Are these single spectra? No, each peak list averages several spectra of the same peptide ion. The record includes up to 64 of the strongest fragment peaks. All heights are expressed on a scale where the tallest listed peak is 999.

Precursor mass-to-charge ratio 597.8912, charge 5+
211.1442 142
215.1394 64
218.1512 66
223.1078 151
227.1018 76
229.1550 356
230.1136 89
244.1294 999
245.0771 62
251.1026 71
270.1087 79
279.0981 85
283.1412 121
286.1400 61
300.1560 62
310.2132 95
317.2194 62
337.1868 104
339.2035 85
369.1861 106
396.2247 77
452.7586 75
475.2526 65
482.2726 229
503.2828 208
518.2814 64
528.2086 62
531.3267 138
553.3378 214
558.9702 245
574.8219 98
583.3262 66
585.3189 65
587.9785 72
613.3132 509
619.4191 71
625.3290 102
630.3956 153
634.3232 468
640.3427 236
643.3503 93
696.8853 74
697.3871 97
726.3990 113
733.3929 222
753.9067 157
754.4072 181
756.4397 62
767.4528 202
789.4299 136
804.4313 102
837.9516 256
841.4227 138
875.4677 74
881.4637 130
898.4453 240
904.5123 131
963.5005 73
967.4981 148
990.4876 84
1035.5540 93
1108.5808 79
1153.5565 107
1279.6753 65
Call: EGIMDEGESLYSPANIMLMHHVTAALR 99%
Modifications: none; Calculated mass: 2984.4194 Da; Explained intensity: 43%; Cleavages seen: 13 of 26; From protein: Protein translocase subunit SecA (secA, P10408); Taxon: Escherichia coli
What each peak is: y(5) (531.3267) | y(6) (630.3956) | y(7) (767.4528) | y(8) (904.5123) | y(8)(2+) (452.7586) | y(9) (1035.5540) | y(9)(2+) (518.2814) | y(10)(2+) (574.8219) | y(11) (1279.6753) | y(11)(2+) (640.3427) | y(12)(2+) (696.8853) | y(13)(2+) (753.9067) | y(14)(2+) (789.4299) | y(15)(2+) (837.9516) | y(15)(3+) (558.9702) | y(16)(2+) (881.4637) | y(16)(3+) (587.9785) | b(3) (300.1560) | b(5)-H2O (528.2086) | int TAA (244.1294) | int PAN (283.1412) | int PANI (396.2247) | y(12)(2+) 13C (697.3871) | y(13)(2+) 13C (754.4072)

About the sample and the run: Sample: Escherichia coli. Fragmentation: HCD.